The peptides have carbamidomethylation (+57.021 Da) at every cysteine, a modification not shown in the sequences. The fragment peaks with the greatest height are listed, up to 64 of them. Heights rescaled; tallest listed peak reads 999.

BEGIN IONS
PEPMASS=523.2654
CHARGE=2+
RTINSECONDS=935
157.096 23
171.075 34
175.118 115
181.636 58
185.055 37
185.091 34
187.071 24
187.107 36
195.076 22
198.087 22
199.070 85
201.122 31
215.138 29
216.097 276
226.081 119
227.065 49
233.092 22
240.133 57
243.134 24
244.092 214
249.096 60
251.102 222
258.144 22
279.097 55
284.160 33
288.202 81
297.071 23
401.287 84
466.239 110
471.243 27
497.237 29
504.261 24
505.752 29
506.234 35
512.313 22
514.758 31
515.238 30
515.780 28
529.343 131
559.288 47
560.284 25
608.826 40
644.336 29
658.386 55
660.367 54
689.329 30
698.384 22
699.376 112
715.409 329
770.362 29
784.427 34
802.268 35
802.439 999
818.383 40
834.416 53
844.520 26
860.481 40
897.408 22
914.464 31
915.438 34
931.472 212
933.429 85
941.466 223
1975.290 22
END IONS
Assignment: NESGEQLIR - 99%
PTMs: none | Error: -3.6 ppm | Intensity explained: 59% | Backbone bonds with an ion: 8 of 8 | Taxon: Saccharomyces cerevisiae
Identified fragments:
175.118	y_1
288.202	y_2
401.287	y_3
529.343	y_4
658.386	y_5
715.409	y_6
802.439	y_7
931.472	y_8
466.239	y_8 2+
244.092	b_2
512.313	y_4-NH3
698.384	y_6-NH3
784.427	y_7-H2O
914.464	y_8-NH3
226.081	b_2-H2O
227.065	b_2-NH3
216.097	a_2
514.758	precursor-NH3 2+
187.071	GE internal

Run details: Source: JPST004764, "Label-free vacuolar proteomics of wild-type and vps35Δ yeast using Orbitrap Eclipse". The sample comes from Saccharomyces cerevisiae. The sample: strain: BY4741; material: isolated vacuoles; genotype: vps35 deletion; time: stationary phase. The sample was digested using trypsin. The fragmentation method was HCD, and the measurements were made on Orbitrap Eclipse.